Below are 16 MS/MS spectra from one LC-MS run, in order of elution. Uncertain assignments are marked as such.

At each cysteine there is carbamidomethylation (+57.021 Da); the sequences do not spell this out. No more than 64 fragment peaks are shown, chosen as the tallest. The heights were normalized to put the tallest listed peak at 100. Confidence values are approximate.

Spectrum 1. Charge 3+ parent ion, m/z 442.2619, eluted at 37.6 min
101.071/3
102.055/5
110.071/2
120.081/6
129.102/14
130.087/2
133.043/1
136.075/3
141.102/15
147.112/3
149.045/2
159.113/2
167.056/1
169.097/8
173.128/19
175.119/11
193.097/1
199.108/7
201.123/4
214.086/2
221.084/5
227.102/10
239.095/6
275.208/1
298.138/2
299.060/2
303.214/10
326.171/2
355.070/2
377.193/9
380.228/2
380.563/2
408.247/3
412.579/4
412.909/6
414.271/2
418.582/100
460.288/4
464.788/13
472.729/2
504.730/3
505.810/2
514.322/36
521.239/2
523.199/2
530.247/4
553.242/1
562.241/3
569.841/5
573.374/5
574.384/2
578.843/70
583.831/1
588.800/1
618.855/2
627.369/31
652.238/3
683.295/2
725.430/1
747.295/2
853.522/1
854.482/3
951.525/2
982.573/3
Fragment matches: [(175.12, "y1 +R"), (303.21, "y2 +K"), (408.25, "y6++"), (464.79, "y7++ +I"), (514.32, "y8++ +V"), (578.84, "y9++ +E"), (627.37, "y10++ +P"), (418.58, "y10+++"), (169.10, "b2 +AP"), (298.14, "b3 +E"), (505.81, "y8-NH3++"), (569.84, "y9-H2O++"), (618.86, "y10-NH3++"), (141.10, "a2"), (199.11, "internal-PE-CO"), (227.10, "internal-PE"), (326.17, "internal-PEV"), (102.06, "immonium E")]
Interpretation: APEVILRNEKR
How sure: 99%
Backbone bonds with an ion: 7 of 10
Probable second peptide in the scan: FM[+15.9949]NNEVIGQKK (3+, m/z 441.90): y1 147.11, y2 275.21, y4 460.29, b4 523.20, y5 573.37, b5 652.24

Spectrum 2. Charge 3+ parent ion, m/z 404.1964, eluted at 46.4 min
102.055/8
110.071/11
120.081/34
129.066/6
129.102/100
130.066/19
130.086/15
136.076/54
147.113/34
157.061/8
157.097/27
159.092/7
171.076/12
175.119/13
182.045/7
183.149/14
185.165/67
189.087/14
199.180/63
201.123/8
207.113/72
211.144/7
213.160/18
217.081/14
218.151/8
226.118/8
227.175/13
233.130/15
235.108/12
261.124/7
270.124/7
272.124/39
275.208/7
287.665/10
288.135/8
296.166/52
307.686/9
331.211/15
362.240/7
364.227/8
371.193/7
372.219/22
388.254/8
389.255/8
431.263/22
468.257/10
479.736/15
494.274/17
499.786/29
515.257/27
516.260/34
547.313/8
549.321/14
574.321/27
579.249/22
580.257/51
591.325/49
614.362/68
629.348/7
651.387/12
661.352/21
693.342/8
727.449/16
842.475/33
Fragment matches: [(147.11, "y1 +K"), (275.21, "y2 +K"), (362.24, "y3 +S"), (574.32, "y5 +PD"), (287.67, "y5++"), (661.35, "y6 +S"), (235.11, "b2 +SF"), (129.10, "y1-H2O"), (130.09, "y1-NH3"), (479.74, "y8-H2O++"), (207.11, "a2"), (102.06, "immonium E"), (120.08, "immonium F"), (159.09, "immonium W")]
Interpretation: SFEWSPDSKK
How sure: 99%
Backbone bonds with an ion: 6 of 9

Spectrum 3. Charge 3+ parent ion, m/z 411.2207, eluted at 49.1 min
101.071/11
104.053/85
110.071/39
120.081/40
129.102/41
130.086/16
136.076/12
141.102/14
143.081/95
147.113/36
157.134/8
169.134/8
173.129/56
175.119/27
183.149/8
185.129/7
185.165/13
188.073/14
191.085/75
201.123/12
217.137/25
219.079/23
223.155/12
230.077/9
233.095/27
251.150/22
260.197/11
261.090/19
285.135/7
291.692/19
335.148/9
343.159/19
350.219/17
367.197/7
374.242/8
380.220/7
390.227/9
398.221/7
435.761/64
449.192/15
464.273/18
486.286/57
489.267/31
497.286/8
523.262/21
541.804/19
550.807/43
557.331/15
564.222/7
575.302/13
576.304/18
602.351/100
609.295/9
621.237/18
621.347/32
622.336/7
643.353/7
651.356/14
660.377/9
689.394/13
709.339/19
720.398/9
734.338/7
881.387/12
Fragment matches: [(175.12, "y1 +R"), (660.38, "y5"), (435.76, "y7++ +PI"), (486.29, "y8++ +T"), (550.81, "y9++ +E"), (261.09, "b2 +ME"), (643.35, "y5-NH3"), (541.80, "y9-H2O++"), (233.10, "a2"), (104.05, "immonium M")]
Interpretation: METPISEIRR
How sure: 99%
Backbone bonds with an ion: 5 of 9; From protein: Pyridoxine/pyridoxamine 5'-phosphate oxidase (pdxH, A0A6N2S3G8)
Probable second peptide in the scan: VLHFIGDNCR (3+, m/z 410.87): y2 335.15, b3 350.22, y3 449.19, b4 497.29, y4 564.22, y5 621.24, y7 881.39

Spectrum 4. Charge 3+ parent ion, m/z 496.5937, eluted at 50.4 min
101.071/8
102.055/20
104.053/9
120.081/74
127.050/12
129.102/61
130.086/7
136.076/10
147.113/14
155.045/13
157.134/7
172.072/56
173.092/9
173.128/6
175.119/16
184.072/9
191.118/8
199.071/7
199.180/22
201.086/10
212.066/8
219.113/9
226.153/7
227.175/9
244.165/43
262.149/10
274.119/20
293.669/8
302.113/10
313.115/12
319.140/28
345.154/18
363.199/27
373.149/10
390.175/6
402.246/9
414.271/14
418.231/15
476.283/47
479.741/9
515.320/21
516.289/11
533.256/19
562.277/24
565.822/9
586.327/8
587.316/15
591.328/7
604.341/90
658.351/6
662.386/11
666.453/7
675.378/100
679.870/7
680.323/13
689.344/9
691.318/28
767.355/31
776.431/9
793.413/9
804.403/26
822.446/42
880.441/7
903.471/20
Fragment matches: [(175.12, "y1 +R"), (402.25, "y3 +NL"), (562.28, "y4 +C"), (691.32, "y5 +E"), (804.40, "y6 +I"), (903.47, "y7 +V"), (516.29, "y8++ +K"), (565.82, "y9++ +V"), (212.07, "b2-NH3"), (102.06, "immonium E")]
Interpretation: NNEVKVIECNLR
How sure: 90%
Backbone bonds with an ion: 8 of 11
Probable second peptide in the scan: ESNFTGLPK (2+, m/z 496.75): y1 147.11, y2 244.17, y4 414.27, y5 515.32, y6 662.39, y7 776.43

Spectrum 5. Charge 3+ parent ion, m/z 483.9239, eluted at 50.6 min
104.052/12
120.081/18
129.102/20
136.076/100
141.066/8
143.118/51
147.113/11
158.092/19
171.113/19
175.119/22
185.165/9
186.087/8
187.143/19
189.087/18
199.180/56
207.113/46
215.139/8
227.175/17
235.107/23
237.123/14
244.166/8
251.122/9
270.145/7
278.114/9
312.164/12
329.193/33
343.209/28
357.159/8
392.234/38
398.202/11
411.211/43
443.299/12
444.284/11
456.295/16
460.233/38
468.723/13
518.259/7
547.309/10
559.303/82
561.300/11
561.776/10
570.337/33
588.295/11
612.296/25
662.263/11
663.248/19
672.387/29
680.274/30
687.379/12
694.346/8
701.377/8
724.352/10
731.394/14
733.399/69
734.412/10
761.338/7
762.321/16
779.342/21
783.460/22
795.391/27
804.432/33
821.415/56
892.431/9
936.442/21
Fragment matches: [(175.12, "y1 +R"), (561.30, "y4 +EKE"), (821.42, "y6 +PY"), (411.21, "y6++"), (936.44, "y7 +D"), (468.72, "y7++"), (518.26, "y8++ +V"), (561.78, "y9++ +S"), (612.30, "y10++ +T"), (227.18, "b2 +LL"), (158.09, "y1-NH3"), (199.18, "a2"), (136.08, "immonium Y")]
Interpretation: LLTSVDPYEKER
How sure: 99%
Backbone bonds with an ion: 7 of 11
Probable second peptide in the scan: QHNDANVLVMPGR (3+, m/z 484.24): y3 329.19, y4 460.23, y5 559.30, y6 672.39, b6 680.27, b7 779.34, b8 892.43

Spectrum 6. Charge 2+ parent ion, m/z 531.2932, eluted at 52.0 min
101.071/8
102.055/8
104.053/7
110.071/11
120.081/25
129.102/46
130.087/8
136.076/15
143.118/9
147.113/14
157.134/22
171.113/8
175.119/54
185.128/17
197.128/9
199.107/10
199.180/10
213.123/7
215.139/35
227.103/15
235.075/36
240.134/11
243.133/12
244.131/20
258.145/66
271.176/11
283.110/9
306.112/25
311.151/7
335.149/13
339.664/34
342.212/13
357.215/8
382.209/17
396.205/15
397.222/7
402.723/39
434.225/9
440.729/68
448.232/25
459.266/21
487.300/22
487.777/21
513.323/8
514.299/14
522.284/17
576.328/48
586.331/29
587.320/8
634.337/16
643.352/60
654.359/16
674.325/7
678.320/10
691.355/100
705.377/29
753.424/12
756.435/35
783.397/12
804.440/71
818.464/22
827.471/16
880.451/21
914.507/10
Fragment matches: [(175.12, "y1 +R"), (335.15, "y2 +C"), (448.23, "y3 +I"), (576.33, "y4 +K"), (691.36, "y5 +D"), (804.44, "y6 +L"), (402.72, "y6++"), (459.27, "y7++ +L"), (487.78, "y8++ +G"), (258.15, "b3 +SGL"), (674.33, "y5-NH3"), (240.13, "b3-H2O"), (522.28, "precursor-H2O++"), (357.22, "internal-LDK")]
Interpretation: SGLLDKICR
How sure: 99%
Backbone bonds with an ion: 8 of 8

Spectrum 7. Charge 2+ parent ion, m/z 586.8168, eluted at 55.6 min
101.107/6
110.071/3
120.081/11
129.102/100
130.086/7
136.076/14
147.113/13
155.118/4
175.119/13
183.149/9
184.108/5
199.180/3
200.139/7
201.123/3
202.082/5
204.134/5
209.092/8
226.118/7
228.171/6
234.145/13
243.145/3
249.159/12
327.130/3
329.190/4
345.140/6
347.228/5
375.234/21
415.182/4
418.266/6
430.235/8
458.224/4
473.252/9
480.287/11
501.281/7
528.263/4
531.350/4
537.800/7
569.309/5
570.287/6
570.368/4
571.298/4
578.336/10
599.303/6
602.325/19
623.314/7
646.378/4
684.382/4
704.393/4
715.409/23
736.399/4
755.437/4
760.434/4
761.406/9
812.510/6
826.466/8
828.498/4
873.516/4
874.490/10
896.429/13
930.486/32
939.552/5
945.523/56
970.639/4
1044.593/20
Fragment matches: [(175.12, "y1 +R"), (329.19, "y3 +PG"), (430.24, "y4 +T"), (501.28, "y5 +A"), (602.33, "y6 +T"), (715.41, "y7 +L"), (828.50, "y8 +I"), (345.14, "b4"), (458.22, "b5 +I"), (571.30, "b6 +L"), (327.13, "b4-H2O")]
Interpretation: AGTDILTATPGR
How sure: 90%
Backbone bonds with an ion: 7 of 11
Probable second peptide in the scan: KVALDDIALSK (2+, m/z 586.85): y1 147.11, b2 228.17, y2 234.15, y3 347.23, y4 418.27, y5 531.35, y6 646.38, y7 761.41, b8 826.47, y8 874.49, b9 939.55, y9 945.52, y10 1044.59

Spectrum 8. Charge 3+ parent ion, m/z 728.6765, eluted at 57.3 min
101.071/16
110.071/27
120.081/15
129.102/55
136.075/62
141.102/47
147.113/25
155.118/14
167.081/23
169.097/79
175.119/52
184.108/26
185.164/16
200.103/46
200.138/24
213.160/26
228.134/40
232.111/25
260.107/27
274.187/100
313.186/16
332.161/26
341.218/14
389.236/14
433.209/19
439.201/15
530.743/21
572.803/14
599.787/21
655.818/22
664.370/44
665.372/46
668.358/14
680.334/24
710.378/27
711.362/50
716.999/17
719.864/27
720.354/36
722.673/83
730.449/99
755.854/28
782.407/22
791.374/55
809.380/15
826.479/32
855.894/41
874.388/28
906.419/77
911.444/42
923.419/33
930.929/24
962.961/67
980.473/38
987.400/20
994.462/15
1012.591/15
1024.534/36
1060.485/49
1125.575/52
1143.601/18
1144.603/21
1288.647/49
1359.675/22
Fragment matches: [(175.12, "y1 +R"), (680.33, "y6"), (809.38, "y7 +E"), (923.42, "y8 +N"), (1060.49, "y9 +H"), (530.74, "y9++"), (655.82, "y11++ +HI"), (755.85, "y13++ +AE"), (791.37, "y14++ +A"), (855.89, "y15++ +E"), (906.42, "y16++ +T"), (962.96, "y17++ +L"), (260.11, "b2 +QM"), (874.39, "b8"), (332.16, "y6-NH3++"), (101.07, "a1"), (232.11, "a2"), (722.67, "precursor-H2O+++"), (110.07, "immonium H"), (120.08, "immonium F")]
Interpretation: QMLTEAAEHIHNEGFTAER
How sure: 99%
Backbone bonds with an ion: 11 of 18

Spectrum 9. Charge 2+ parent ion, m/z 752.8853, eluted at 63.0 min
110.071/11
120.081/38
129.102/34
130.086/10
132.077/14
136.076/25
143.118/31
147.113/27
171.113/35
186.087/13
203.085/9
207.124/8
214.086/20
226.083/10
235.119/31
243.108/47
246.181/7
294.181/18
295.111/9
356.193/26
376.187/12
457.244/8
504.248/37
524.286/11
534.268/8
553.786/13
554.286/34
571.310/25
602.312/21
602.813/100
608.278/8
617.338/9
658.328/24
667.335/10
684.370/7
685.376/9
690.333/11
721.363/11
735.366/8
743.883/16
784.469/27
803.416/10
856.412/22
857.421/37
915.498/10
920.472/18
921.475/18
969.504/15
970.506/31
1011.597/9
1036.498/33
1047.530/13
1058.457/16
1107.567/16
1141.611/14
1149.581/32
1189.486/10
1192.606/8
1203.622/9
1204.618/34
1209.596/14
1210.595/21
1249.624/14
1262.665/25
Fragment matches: [(147.11, "y1 +K"), (921.48, "y8"), (1036.50, "y9 +D"), (1149.58, "y10 +I"), (1262.67, "y11 +L"), (243.11, "b2 +NQ"), (356.19, "b3 +L"), (129.10, "y1-H2O"), (130.09, "y1-NH3"), (226.08, "b2-NH3"), (743.88, "precursor-H2O++")]
Interpretation: NQLIDMADESLKK
How sure: 90%
Backbone bonds with an ion: 5 of 12

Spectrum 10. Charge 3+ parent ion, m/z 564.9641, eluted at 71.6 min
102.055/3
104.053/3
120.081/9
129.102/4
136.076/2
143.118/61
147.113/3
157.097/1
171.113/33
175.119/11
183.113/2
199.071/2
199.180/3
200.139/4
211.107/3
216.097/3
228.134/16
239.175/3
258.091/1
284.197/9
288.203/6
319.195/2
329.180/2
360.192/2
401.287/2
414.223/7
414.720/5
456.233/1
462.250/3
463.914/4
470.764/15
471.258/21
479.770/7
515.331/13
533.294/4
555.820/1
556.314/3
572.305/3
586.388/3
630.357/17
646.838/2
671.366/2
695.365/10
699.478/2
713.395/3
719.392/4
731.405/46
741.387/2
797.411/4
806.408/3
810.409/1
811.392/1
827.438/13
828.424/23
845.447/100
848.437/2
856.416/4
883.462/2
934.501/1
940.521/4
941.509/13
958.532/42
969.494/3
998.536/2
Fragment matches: [(147.11, "y1 +K"), (319.20, "y3 +TA"), (533.29, "y5 +DV"), (719.39, "y7 +SV"), (848.44, "y8 +E"), (572.31, "b5"), (671.37, "b6 +V"), (845.45, "b8 +SS"), (129.10, "y1-H2O"), (200.14, "y2-H2O"), (827.44, "b8-H2O"), (171.11, "a2"), (284.20, "a3"), (360.19, "internal-PYV"), (471.26, "internal-PIPY"), (102.06, "immonium E"), (136.08, "immonium Y")]
Interpretation: TPIPYVSSESVDVTAK
How sure: 75%
Alternative assignments: VGFPCVVKPLMSSSGK (5%); anything else (20%)
Another sequence also explains some of the peaks.
Probable second peptide in the scan: GIINTDNLLR (2+, m/z 564.82): y1 175.12, y2 288.20, y3 401.29, y4 515.33, y5 630.36, y6 731.41, y8 958.53

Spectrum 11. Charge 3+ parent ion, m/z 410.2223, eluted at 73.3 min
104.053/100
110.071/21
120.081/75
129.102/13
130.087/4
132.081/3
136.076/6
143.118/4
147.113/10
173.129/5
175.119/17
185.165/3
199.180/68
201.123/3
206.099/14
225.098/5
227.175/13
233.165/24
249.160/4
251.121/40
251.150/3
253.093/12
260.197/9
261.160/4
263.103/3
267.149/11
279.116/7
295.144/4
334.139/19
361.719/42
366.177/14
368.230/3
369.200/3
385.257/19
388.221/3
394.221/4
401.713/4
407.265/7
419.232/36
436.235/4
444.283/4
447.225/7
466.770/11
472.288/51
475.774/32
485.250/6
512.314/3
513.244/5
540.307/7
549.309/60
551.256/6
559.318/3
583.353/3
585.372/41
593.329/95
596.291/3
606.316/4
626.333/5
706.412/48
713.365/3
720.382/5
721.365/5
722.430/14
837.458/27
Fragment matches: [(175.12, "y1 +R"), (385.26, "y3 +PL"), (472.29, "y4 +S"), (585.37, "y5 +L"), (722.43, "y6 +H"), (361.72, "y6++"), (837.46, "y7 +D"), (419.23, "y7++"), (475.77, "y8++ +I"), (549.31, "y9++ +F"), (279.12, "b2 +MF"), (368.23, "y3-NH3"), (466.77, "y8-H2O++"), (540.31, "y9-H2O++"), (251.12, "a2"), (173.13, "internal-LS-CO"), (201.12, "internal-LS"), (225.10, "internal-DH-CO"), (233.17, "internal-FI-CO"), (251.15, "internal-HL"), (253.09, "internal-DH"), (261.16, "internal-FI"), (366.18, "internal-IDH"), (513.24, "internal-FIDH"), (104.05, "immonium M"), (110.07, "immonium H"), (120.08, "immonium F")]
Interpretation: MFIDHLSPLR
How sure: 90%
Alternative assignments: MFIDHISPLR (10%)
I/L variants: identical fragment masses.
Backbone bonds with an ion: 8 of 9

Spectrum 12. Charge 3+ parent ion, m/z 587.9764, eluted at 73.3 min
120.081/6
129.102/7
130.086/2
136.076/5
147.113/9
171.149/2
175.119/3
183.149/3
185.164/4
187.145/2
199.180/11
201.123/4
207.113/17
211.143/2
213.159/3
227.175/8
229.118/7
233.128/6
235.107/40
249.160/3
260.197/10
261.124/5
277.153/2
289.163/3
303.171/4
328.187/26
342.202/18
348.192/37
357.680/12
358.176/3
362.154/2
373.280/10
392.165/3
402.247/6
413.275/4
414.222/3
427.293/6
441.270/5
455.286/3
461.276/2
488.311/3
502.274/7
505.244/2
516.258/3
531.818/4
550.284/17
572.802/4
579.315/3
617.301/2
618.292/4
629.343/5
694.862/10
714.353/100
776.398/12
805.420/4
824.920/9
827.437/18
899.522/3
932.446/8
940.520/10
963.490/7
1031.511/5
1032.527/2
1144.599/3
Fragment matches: [(175.12, "y1 +R"), (289.16, "y2 +N"), (618.29, "y5 +EAE"), (932.45, "y8 +GEK"), (1031.51, "y9 +V"), (516.26, "y9++"), (1144.60, "y10 +I"), (572.80, "y10++"), (629.34, "y11++ +L"), (694.86, "y12++ +M"), (776.40, "y13++ +Y"), (824.92, "y14++ +P"), (550.28, "y14+++"), (211.14, "b2 +IP"), (505.24, "b4 +YM"), (183.15, "a2"), (136.08, "immonium Y")]
Interpretation: IPYMLIVGEKEAENR
How sure: 90%
Backbone bonds with an ion: 10 of 14; From protein: Threonine--tRNA ligase (thrS, A0A6N2RVF7)

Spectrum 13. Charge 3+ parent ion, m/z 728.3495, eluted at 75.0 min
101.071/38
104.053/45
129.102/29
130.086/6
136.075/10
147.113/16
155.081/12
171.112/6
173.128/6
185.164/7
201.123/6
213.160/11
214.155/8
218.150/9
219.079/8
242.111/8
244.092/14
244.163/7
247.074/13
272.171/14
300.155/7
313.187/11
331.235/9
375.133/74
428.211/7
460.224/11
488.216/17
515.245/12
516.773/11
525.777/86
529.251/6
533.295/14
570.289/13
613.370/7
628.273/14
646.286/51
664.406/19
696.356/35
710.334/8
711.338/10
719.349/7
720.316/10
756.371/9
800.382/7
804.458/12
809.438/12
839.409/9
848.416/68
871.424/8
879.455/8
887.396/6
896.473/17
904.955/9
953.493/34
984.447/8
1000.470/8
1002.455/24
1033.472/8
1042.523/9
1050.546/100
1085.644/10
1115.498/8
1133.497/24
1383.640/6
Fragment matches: [(147.11, "y1 +K"), (218.15, "y2 +A"), (331.24, "y3 +L"), (533.30, "y5 +SD"), (696.36, "y6 +Y"), (809.44, "y7 +L"), (896.47, "y8 +S"), (953.49, "y9 +G"), (1050.55, "y10 +P"), (525.78, "y10++"), (1383.64, "y13 +DSM"), (756.37, "y14++ +K"), (848.42, "y16++ +PS"), (904.96, "y17++ +I"), (247.07, "b2 +MD"), (375.13, "b3 +Q"), (488.22, "b4 +I"), (1002.46, "b9"), (1133.50, "b10 +M"), (129.10, "y1-H2O"), (130.09, "y1-NH3"), (201.12, "y2-NH3"), (516.77, "y10-H2O++"), (839.41, "y16-H2O++"), (984.45, "b9-H2O"), (219.08, "a2"), (460.22, "a4"), (155.08, "internal-PG"), (242.11, "internal-PGS"), (244.09, "internal-DQ"), (300.16, "internal-DLA"), (313.19, "internal-PSK"), (428.21, "internal-PSKD"), (515.25, "internal-PSKDS"), (646.29, "internal-PSKDSM"), (101.07, "immonium Q"), (104.05, "immonium M"), (136.08, "immonium Y")]
Interpretation: MDQIPSKDSMPGSLYSDLAK
How sure: 99%
Backbone bonds with an ion: 15 of 19

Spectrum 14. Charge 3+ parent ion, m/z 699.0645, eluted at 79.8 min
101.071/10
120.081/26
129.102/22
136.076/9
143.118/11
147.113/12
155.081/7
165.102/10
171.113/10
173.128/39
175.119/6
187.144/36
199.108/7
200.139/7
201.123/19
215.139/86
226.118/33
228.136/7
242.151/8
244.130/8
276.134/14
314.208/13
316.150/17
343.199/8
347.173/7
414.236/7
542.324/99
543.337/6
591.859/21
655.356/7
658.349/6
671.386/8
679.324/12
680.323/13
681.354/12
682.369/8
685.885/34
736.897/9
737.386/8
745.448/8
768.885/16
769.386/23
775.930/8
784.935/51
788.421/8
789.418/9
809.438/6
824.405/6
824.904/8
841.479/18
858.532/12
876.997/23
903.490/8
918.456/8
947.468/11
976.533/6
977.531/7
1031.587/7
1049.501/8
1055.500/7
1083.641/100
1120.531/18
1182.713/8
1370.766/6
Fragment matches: [(175.12, "y1 +R"), (903.49, "y9"), (1031.59, "y10 +K"), (1370.77, "y13 +PEI"), (685.89, "y13++"), (784.94, "y15++ +PT"), (841.48, "y16++ +L"), (877.00, "y17++ +A"), (244.13, "b3 +ATA"), (343.20, "b4 +V"), (414.24, "b5 +A"), (775.93, "b16++"), (155.08, "b2-H2O"), (226.12, "b3-H2O"), (242.15, "internal-AVA"), (314.21, "internal-IIS")]
Interpretation: ATAVALPTPEIKEGTAIISGR
How sure: 90%
Backbone bonds with an ion: 9 of 20

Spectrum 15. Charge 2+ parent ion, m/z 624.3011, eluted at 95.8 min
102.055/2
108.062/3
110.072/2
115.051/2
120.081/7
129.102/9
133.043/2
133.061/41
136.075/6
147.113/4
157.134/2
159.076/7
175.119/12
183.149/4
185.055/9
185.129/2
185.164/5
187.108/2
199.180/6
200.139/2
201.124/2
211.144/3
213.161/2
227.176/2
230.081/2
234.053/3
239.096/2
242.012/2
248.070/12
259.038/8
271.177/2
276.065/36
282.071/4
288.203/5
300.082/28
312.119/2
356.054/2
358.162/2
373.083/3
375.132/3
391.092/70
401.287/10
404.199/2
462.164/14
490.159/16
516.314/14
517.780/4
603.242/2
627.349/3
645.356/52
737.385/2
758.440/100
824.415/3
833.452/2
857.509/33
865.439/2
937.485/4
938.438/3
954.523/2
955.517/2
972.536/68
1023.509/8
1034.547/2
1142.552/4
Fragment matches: [(175.12, "y1 +R"), (288.20, "y2 +L"), (401.29, "y3 +I"), (516.31, "y4 +D"), (645.36, "y5 +E"), (758.44, "y6 +I"), (857.51, "y7 +V"), (972.54, "y8 +D"), (276.07, "b2 +DC"), (391.09, "b3 +D"), (490.16, "b4 +V"), (603.24, "b5 +I"), (271.18, "y2-NH3"), (627.35, "y5-H2O"), (954.52, "y8-H2O"), (955.52, "y8-NH3"), (373.08, "b3-H2O"), (248.07, "a2"), (462.16, "a4"), (185.16, "internal-VI-CO"), (199.18, "internal-IL-CO"), (213.16, "internal-VI"), (227.18, "internal-IL"), (358.16, "internal-IED"), (375.13, "internal-CDV"), (102.06, "immonium E"), (133.04, "immonium C(cam)")]
Interpretation: DCDVIEDILR
How sure: 99%
Backbone bonds with an ion: 8 of 9

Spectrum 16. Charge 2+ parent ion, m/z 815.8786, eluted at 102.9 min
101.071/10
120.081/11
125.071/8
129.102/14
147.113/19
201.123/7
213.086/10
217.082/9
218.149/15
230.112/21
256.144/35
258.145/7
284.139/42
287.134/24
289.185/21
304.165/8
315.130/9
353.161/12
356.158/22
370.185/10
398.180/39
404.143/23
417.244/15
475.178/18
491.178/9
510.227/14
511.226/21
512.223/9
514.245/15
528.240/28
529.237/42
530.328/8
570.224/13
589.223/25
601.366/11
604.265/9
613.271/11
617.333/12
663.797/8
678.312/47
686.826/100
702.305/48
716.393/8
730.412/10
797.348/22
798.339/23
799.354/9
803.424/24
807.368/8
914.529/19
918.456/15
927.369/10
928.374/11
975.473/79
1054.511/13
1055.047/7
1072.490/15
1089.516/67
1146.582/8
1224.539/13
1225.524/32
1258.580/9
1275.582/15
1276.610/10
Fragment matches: [(147.11, "y1 +K"), (218.15, "y2 +A"), (289.19, "y3 +A"), (417.24, "y4 +Q"), (530.33, "y5 +L"), (601.37, "y6 +A"), (716.39, "y7 +D"), (803.42, "y8 +S"), (918.46, "y9 +D"), (975.47, "y10 +G"), (1089.52, "y11 +N"), (1275.58, "y12 +W"), (686.83, "y13++ +P"), (356.16, "b3 +[-17.0265]-QFP"), (129.10, "y1-H2O"), (201.12, "y2-NH3"), (1072.49, "y11-NH3"), (678.31, "y13-NH3++"), (807.37, "precursor-NH3++"), (256.14, "internal-PW-CO"), (284.14, "internal-PW"), (398.18, "internal-PWN"), (101.07, "immonium Q"), (120.08, "immonium F")]
Interpretation: [-17.0265]-QFPWNGDSDALQAAK
How sure: 99%
Backbone bonds with an ion: 13 of 14; From protein: Xylose isomerase (xylA, A0A139KN72)

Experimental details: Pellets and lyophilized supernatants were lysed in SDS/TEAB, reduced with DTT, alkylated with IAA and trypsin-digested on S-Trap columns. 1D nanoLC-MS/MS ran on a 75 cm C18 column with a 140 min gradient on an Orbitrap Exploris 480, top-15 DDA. The protease here was trypsin. Spectra from Orbitrap Exploris 480, fragmentation method HCD.